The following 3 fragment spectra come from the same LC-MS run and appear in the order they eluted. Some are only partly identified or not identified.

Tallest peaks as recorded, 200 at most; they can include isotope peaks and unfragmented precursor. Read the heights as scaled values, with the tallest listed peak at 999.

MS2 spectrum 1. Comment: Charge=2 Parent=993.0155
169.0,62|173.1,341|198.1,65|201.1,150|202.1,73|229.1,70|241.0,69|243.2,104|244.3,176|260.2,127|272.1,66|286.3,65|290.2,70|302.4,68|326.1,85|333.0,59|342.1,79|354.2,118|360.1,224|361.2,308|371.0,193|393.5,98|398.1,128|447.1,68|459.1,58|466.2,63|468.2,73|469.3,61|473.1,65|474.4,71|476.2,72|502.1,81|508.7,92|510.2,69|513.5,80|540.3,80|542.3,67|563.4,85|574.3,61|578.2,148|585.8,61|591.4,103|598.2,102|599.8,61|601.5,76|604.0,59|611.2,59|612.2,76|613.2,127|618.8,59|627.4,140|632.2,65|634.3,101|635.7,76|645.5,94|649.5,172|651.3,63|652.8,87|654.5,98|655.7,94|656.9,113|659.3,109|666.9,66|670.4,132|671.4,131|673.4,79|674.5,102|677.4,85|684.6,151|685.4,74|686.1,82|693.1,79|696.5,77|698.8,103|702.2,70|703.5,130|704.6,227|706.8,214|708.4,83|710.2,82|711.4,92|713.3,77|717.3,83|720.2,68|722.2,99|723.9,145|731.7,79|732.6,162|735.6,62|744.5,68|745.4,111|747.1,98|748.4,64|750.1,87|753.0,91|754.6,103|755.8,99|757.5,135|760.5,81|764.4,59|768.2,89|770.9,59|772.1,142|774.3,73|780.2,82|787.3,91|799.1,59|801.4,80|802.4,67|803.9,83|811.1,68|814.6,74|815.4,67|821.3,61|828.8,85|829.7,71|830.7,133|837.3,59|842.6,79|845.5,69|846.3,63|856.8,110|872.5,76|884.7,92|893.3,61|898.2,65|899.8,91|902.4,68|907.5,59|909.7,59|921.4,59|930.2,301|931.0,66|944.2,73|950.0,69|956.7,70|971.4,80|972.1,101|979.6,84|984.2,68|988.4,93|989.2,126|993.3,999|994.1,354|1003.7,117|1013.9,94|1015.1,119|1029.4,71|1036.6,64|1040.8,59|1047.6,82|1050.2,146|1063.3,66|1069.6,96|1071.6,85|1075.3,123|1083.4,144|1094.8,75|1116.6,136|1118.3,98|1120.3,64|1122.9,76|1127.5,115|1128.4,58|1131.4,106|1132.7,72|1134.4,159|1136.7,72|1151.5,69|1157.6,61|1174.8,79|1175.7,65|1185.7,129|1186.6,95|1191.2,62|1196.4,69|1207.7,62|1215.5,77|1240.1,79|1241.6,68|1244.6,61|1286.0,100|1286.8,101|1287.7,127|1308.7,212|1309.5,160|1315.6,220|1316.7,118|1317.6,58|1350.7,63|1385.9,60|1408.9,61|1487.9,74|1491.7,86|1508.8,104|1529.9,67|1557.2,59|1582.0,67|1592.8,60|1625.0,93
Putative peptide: unknown

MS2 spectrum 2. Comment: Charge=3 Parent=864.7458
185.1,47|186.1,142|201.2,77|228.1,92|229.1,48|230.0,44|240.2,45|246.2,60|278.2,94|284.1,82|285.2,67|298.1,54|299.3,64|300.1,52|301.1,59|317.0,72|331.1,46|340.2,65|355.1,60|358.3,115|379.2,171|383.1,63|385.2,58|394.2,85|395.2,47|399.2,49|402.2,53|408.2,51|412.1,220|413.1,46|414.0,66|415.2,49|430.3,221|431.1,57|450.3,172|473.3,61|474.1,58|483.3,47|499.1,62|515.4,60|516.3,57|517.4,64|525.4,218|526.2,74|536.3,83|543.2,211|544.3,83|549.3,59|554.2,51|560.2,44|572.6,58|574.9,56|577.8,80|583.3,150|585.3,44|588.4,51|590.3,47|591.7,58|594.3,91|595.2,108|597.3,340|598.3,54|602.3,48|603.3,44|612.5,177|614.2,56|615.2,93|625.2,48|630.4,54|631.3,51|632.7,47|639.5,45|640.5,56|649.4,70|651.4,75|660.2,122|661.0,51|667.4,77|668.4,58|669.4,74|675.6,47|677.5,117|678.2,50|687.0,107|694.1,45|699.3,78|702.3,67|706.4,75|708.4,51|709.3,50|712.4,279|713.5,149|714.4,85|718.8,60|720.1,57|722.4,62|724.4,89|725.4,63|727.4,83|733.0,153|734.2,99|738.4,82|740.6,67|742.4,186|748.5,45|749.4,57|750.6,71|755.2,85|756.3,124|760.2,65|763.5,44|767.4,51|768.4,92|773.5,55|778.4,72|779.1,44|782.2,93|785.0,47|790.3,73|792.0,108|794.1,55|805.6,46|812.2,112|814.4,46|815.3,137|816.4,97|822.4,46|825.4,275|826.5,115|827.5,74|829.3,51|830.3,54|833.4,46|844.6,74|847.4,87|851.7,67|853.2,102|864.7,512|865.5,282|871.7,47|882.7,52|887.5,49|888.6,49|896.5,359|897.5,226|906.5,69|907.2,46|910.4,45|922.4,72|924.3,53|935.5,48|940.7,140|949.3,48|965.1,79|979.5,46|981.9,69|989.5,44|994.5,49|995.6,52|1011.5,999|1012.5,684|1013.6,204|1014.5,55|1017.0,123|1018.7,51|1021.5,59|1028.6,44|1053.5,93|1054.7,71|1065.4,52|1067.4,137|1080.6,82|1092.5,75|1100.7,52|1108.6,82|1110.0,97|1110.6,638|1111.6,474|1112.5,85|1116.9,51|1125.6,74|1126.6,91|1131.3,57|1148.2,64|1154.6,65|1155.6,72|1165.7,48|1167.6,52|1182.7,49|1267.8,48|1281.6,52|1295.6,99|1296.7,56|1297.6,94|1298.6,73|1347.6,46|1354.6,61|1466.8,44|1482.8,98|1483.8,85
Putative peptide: unknown

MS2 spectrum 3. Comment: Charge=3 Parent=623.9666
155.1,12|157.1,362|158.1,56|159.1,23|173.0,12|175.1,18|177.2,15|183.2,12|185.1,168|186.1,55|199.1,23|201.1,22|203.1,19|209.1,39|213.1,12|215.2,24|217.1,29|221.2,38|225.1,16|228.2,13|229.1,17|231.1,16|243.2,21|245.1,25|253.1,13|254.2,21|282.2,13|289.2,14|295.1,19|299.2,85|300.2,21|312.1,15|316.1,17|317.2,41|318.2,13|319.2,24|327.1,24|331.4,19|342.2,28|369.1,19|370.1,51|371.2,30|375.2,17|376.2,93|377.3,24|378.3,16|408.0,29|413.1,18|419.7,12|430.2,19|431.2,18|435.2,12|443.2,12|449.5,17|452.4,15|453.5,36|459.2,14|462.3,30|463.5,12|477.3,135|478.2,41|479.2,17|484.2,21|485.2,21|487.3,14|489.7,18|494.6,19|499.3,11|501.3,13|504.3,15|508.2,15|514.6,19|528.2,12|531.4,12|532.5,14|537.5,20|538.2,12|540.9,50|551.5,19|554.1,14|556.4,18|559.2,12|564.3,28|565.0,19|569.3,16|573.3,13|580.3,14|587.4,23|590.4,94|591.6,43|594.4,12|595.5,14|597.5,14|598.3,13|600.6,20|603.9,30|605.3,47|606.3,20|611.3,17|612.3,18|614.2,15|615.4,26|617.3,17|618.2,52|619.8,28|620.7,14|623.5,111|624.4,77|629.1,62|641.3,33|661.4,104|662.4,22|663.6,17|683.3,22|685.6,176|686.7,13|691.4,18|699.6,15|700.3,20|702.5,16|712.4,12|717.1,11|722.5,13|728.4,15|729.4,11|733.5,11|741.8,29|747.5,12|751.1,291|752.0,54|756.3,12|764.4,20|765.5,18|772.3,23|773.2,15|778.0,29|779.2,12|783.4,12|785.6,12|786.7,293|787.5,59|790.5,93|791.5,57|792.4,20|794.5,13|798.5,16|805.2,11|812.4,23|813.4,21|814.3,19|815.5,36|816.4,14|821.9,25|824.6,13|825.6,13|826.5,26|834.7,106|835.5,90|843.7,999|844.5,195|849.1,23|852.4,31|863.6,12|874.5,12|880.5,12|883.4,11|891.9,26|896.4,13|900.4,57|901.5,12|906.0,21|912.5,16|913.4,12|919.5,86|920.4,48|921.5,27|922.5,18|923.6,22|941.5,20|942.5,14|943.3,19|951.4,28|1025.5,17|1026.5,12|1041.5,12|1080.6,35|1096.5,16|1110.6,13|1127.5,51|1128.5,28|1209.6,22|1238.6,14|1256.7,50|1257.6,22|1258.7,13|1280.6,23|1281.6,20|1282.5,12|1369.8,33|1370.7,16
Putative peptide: unidentified

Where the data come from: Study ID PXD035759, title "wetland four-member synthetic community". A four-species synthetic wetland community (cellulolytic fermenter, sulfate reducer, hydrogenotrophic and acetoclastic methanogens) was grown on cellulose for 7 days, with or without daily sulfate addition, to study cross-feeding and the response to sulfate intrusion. Conditions of this sample: organism: Ruminiclostridium cellulolyticum + Desulfovibrio vulgaris + Methanospirillum hungatei + Methanosaeta concilii; strain: H10 + Hildenborough + JF-1 + GP6; material: cells (quad-culture cell pellet); medium: modified VM medium with 10 g/L cellulose. Peptides were generated by digestion with trypsin. Run on LTQ Orbitrap Elite, fragmented with HCD. The fragment scans are low resolution (about ±0.5 m/z).